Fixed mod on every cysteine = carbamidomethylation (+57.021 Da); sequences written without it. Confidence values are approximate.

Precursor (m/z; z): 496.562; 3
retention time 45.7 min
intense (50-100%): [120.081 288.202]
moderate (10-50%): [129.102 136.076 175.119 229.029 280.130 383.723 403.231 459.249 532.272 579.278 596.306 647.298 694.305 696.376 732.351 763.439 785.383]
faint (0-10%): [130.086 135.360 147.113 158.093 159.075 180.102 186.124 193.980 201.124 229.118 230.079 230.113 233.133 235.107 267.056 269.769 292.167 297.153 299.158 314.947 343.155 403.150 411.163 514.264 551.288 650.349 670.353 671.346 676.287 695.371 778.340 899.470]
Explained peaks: 175.119 [y1+]; 288.202 [y2+]; 403.231 [y3+]; 532.272 [y4+]; 647.298 [y5+]; 292.167 [b2+]; 579.278 [b5+]; 694.305 [b6+]; 158.093 [y1-NH3+]; 514.264 [y4-H2O+]; 676.287 [b6-H2O+]; 159.075 [internal TG]; 201.124 [internal DL-CO]; 229.118 [internal DL]; 120.081 [Imm-F]; 136.076 [Imm-Y]
Interpretation: KYTGEDFDEDLR
Assignment confidence: 99%
Mods: none
Chemical formula: C64H94N16O25
Calculated monoisotopic mass: 1486.6576 Da
Bonds covered: 8 of 11
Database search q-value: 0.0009
Organism: Homo sapiens
Precursor neutral mass: 1486.664 Da

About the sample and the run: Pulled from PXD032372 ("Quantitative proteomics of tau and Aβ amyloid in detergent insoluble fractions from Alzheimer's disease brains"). Organism(s): Homo sapiens. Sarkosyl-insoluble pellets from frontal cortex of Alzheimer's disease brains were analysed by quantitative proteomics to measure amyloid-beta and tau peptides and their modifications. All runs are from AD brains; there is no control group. Recorded for this sample: material: frontal cortex; clinical group: Alzheimer's disease. The proteins underwent trypsin digestion. Fragmentation: HCD; instrument: Orbitrap Eclipse.